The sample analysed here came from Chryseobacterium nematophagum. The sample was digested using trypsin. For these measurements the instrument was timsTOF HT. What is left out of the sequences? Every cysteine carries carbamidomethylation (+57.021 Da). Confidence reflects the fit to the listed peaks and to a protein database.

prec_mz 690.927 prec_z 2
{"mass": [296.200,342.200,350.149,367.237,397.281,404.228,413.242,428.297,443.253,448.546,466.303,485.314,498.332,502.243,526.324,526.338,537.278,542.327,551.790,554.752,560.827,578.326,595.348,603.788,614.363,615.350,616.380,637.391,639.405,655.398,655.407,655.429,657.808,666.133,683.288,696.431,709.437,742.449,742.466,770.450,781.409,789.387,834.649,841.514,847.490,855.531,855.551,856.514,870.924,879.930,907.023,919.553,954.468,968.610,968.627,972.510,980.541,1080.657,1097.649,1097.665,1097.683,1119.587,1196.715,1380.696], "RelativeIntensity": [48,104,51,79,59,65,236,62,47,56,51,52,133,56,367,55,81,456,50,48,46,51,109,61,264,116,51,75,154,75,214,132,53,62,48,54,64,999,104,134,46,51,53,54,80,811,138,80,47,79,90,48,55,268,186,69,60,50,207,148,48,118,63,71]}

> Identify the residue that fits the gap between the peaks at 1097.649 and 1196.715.
The peaks are 99.066 apart, matching valine (V) with residue mass 99.068.

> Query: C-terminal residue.
K (lysine).

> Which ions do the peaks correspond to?
485.31 -> y5, 542.33 -> y6, 655.41 -> y7, 742.45 -> y8, 855.53 -> y9, 968.61 -> y10, 1097.65 -> y11, 1196.72 -> y12, 413.24 -> b4, 526.32 -> b5, 639.41 -> b6, 342.20 -> int VEL

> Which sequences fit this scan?
LAVELISIGGPALK
Assignment confidence: confident, 99%

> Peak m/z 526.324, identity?
Ion b5 is the peak at m/z 526.324: the first 5 residues (LAVEL), charge 1+.